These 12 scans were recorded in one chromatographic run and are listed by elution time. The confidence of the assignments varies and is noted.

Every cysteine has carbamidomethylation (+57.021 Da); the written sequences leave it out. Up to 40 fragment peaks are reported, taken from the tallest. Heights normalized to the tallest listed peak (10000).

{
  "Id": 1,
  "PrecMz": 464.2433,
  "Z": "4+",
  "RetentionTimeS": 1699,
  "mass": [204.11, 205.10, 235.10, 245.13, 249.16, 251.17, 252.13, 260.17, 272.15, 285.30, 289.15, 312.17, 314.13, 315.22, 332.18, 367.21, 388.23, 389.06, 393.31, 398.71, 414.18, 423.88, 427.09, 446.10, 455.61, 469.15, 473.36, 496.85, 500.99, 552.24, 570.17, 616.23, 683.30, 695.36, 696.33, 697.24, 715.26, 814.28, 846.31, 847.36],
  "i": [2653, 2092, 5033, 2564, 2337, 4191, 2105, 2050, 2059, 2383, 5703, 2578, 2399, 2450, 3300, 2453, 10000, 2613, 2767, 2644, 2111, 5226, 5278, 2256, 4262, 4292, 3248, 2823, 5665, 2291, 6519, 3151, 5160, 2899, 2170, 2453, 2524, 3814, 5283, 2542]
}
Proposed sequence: GLIHNSESAVYLTHQGK
ID confidence: 99%
Elemental formula: C81H128N24O26
Precursor error: +0.5 ppm
Fragment assignments: 204.11 -> y2; 235.10 -> y4 2+; 314.13 -> y3-H2O; 332.18 -> y3; 423.88 -> y7 2+; 446.10 -> b9-H2O 2+; 455.61 -> b9 2+; 469.15 -> y4; 473.36 -> y8 2+; 552.24 -> y10 2+ or y5-H2O; 570.17 -> y5; 683.30 -> y6; 846.31 -> y7; 847.36 -> y7 isotope

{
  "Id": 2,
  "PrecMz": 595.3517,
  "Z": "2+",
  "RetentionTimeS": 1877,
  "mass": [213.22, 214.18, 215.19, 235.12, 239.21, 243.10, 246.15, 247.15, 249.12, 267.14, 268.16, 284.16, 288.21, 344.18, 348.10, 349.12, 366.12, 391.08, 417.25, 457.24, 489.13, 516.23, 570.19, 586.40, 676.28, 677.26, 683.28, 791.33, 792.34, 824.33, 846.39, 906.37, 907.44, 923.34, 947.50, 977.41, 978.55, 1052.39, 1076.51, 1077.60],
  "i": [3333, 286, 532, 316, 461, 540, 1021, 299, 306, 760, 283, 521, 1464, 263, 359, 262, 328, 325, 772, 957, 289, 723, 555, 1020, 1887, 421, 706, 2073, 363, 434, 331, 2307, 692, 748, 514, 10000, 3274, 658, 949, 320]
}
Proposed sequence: LETYIIPGKR
ID confidence: 90%
Elemental formula: C55H92N14O15
Precursor error: +1.8 ppm
Fragment assignments: 215.19 -> a2; 243.10 -> b2; 344.18 -> b3; 457.24 -> y4; 489.13 -> b4-H2O; 586.40 -> parent-H2O 2+; 846.39 -> y7; 947.50 -> y8; 1076.51 -> y9; 1077.60 -> y9 isotope

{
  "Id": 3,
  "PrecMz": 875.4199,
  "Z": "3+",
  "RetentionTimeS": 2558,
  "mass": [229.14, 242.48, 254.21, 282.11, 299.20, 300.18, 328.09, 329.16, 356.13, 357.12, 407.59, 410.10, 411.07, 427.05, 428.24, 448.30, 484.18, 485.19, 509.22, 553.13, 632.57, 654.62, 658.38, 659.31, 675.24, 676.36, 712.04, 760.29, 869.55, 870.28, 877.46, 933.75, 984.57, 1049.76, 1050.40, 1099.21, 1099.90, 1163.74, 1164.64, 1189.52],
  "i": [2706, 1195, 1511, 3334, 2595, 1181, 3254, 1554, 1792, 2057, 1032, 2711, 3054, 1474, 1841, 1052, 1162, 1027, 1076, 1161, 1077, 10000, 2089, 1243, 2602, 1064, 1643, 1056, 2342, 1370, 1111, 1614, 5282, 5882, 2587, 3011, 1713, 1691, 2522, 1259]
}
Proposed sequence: QAVEVMTDSQLDTPYRDGGWTVR
ID confidence: 90%
Elemental formula: C112H174N32O39S
Precursor error: +1.6 ppm
Fragment assignments: 282.11 -> b3-NH3; 299.20 -> b3; 410.10 -> b4-H2O; 411.07 -> b4-NH3; 428.24 -> b4; 509.22 -> b5-H2O; 654.62 -> y11 2+; 658.38 -> b6; 675.24 -> y6; 676.36 -> y6 isotope; 712.04 -> y12 2+; 869.55 -> parent-H2O 3+; 933.75 -> y16 2+; 1049.76 -> y18 2+; 1099.21 -> y19 2+; 1163.74 -> y20 2+; 1189.52 -> y10-NH3

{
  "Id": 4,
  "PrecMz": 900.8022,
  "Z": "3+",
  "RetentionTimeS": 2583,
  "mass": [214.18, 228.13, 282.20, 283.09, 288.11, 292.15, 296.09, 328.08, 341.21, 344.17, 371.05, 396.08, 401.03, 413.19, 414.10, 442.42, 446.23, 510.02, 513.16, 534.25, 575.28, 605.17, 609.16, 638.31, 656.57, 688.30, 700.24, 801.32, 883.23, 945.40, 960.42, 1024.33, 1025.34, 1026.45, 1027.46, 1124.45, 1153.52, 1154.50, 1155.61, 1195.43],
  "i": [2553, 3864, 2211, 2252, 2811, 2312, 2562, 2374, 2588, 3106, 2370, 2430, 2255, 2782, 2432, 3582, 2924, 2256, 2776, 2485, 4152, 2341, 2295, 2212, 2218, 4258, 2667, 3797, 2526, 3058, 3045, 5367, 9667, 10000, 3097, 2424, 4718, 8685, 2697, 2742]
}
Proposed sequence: NLLTHTSGINGHIEGNGAITPDDLIK
ID confidence: 60%
Fragment assignments: 228.13 -> b2; 341.21 -> b3; 413.19 -> b8 2+; 442.42 -> b4; 700.24 -> y6 or b21 3+; 801.32 -> y7

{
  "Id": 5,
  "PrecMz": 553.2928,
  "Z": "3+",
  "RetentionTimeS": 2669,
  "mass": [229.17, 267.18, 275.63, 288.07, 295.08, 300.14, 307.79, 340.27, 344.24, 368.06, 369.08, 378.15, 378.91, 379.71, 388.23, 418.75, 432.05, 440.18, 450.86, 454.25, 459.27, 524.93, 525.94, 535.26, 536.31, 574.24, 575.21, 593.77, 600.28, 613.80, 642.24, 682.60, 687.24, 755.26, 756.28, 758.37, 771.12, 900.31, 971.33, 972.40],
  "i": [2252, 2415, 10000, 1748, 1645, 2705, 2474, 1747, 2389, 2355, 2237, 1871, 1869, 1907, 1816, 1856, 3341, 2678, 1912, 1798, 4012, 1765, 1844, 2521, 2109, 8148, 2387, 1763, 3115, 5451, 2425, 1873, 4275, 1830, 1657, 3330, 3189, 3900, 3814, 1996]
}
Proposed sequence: M[+15.9949]FHPIEEALDALKK
ID confidence: 99%
Elemental formula: C75H120N18O22S
Precursor error: +1.2 ppm
Fragment assignments: 295.08 -> b2; 344.24 -> y6 2+; 379.71 -> y7 2+; 388.23 -> y3; 432.05 -> b3; 450.86 -> b7 2+; 459.27 -> y4; 574.24 -> y5; 575.21 -> y5 isotope; 600.28 -> b10 2+; 613.80 -> y11 2+; 642.24 -> b5; 682.60 -> y12 2+; 687.24 -> y6; 758.37 -> y7; 771.12 -> b6; 900.31 -> b7; 971.33 -> b8; 972.40 -> b8 isotope

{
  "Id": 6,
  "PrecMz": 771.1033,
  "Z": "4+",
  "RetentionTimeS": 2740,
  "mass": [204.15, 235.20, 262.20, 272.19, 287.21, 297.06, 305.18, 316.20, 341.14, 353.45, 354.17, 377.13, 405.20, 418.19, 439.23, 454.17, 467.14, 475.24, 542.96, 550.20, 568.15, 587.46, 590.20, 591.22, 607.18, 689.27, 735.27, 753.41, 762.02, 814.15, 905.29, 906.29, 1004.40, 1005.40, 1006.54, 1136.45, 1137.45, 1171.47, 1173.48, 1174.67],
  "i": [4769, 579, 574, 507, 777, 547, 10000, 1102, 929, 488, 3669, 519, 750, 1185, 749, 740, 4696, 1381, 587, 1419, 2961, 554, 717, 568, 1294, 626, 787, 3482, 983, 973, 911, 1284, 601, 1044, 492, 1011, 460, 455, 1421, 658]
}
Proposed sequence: GHNNVQGACDMGTLPGWLPGYQHITDDK
ID confidence: 60%
Fragment assignments: 262.20 -> y2; 354.17 -> b7 2+; 377.13 -> y3; 405.20 -> b4-H2O; 587.46 -> y10 2+; 689.27 -> b7-H2O; 814.15 -> y14 2+; 1173.48 -> y10; 1174.67 -> y10 isotope

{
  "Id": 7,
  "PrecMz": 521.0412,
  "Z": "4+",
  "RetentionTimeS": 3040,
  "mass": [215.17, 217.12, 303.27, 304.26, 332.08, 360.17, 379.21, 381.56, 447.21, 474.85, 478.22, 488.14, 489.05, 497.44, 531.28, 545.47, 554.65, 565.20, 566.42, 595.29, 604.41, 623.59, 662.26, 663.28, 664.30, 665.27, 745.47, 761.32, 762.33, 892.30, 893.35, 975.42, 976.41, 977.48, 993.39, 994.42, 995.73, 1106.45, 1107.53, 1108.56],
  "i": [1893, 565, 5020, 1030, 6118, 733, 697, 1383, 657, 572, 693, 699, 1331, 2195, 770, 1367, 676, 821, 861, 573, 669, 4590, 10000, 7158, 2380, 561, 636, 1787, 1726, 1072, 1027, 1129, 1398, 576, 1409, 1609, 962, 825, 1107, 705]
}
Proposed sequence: TIGLAHVADLDTIVPFDKR
ID confidence: 99%
Elemental formula: C94H153N25O28
Precursor error: +1.9 ppm
Fragment assignments: 215.17 -> b2; 303.27 -> y2; 332.08 -> y5 2+; 565.20 -> y4; 566.42 -> y15 3+; 595.29 -> b12-H2O 2+; 604.41 -> b12 2+; 662.26 -> y5; 761.32 -> y6; 975.42 -> y8; 1106.45 -> b11

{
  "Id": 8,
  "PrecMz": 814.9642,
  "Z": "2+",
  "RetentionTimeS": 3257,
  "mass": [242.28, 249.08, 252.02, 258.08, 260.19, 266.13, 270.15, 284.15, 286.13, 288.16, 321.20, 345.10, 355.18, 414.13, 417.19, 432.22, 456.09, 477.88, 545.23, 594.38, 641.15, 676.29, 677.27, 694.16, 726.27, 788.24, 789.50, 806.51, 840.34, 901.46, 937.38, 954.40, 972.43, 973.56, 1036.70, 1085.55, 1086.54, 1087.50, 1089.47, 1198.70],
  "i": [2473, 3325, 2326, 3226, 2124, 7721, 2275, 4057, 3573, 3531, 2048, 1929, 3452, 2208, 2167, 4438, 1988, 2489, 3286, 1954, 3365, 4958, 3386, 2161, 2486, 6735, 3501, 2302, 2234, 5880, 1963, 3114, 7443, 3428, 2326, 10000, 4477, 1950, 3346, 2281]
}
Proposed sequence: HQTNIVFLPTAFIK
ID confidence: 90%
Elemental formula: C78H121N19O19
Precursor error: +3.2 ppm
Fragment assignments: 242.28 -> y2-H2O; 249.08 -> b2-NH3; 260.19 -> y2; 266.13 -> b2; 594.38 -> b5; 676.29 -> y6; 789.50 -> y7; 840.34 -> b7

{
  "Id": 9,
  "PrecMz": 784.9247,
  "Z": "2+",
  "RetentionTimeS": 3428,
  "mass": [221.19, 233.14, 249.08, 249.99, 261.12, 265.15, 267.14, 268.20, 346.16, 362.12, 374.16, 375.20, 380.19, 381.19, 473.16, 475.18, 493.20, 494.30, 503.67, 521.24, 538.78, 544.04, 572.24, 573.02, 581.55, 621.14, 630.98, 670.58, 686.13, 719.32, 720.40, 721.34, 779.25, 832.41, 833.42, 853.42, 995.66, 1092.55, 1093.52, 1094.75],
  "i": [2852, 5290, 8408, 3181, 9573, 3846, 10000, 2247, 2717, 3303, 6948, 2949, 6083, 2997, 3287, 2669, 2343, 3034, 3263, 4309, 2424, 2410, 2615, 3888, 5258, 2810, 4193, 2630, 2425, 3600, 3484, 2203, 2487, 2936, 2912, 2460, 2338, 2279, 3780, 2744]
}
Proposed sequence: EYFYLLELTHLK
ID confidence: 60%
Fragment assignments: 265.15 -> a2; 853.42 -> y7

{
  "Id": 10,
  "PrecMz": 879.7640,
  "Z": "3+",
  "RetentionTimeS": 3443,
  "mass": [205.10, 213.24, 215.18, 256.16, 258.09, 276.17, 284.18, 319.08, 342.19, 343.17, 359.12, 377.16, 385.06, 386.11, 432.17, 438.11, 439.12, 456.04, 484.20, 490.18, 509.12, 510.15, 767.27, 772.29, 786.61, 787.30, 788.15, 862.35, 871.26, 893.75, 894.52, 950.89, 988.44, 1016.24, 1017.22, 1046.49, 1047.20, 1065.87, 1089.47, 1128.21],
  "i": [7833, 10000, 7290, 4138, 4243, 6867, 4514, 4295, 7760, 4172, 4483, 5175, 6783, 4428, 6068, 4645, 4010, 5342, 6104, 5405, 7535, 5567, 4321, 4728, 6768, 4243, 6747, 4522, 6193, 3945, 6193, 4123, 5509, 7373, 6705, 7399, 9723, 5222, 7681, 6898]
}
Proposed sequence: FGATMVMIGSLFAGHEESPGQTIEK
ID confidence: 90%
Elemental formula: C116H181N29O37S2
Precursor error: +3.3 ppm
Fragment assignments: 205.10 -> b2; 258.09 -> b3-H2O or y2-H2O; 276.17 -> y2 or b3; 359.12 -> b4-H2O; 377.16 -> b4; 438.11 -> y12 3+; 490.18 -> y4 or b5-H2O; 772.29 -> y7; 893.75 -> y17 2+; 950.89 -> y18 2+; 988.44 -> y9; 1016.24 -> y19 2+; 1065.87 -> y20 2+

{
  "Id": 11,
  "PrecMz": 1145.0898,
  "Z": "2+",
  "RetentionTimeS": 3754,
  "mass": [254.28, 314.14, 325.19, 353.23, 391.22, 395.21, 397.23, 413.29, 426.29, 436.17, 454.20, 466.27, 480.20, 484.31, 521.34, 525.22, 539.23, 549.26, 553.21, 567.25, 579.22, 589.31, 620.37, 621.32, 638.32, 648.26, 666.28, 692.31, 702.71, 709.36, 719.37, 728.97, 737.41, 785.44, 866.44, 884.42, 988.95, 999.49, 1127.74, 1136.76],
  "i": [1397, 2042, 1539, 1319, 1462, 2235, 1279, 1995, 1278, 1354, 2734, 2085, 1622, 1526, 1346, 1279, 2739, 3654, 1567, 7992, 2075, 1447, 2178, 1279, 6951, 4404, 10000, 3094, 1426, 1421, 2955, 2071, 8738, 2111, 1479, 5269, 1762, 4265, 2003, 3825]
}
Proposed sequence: ELASGSKEEEEITALIEALEK
ID confidence: 60%
Fragment assignments: 314.14 -> b3; 589.31 -> y5; 785.44 -> b8-NH3

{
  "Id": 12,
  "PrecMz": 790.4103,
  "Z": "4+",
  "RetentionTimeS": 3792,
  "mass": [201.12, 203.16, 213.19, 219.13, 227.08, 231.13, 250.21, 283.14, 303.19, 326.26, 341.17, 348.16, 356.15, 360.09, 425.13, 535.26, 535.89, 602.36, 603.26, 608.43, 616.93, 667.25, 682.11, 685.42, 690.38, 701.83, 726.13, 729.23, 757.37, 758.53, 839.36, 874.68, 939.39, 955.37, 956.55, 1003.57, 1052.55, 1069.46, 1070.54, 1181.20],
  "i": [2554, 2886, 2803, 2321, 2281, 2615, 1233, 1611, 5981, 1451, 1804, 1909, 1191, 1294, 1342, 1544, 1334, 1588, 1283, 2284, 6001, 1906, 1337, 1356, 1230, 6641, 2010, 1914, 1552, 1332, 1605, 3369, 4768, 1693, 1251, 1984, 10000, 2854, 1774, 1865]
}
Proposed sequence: VLLTEEIEEPEESFLELLNREDLDKR
ID confidence: 90%
Elemental formula: C138H224N34O50
Precursor error: +2.9 ppm
Fragment assignments: 213.19 -> b2; 303.19 -> y2; 326.26 -> b3; 667.25 -> b6-H2O; 685.42 -> b6; 701.83 -> y17 3+; 757.37 -> y6-H2O or y12 2+; 874.68 -> y14 2+; 939.39 -> y15 2+; 1003.57 -> y16 2+; 1181.20 -> y19 2+

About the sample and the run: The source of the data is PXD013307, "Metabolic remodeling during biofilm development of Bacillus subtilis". Organism of origin: Bacillus subtilis subsp. subtilis NCIB 3610 = ATCC 6051 = DSM 10. The sample: strain: NCIB 3610; material: pellicle biofilm cells; time: 32 h. The peptides come from proteins digested with trypsin. Tandem mass spectra were obtained by HCD. Expect fragment mass errors of up to 0.5 m/z.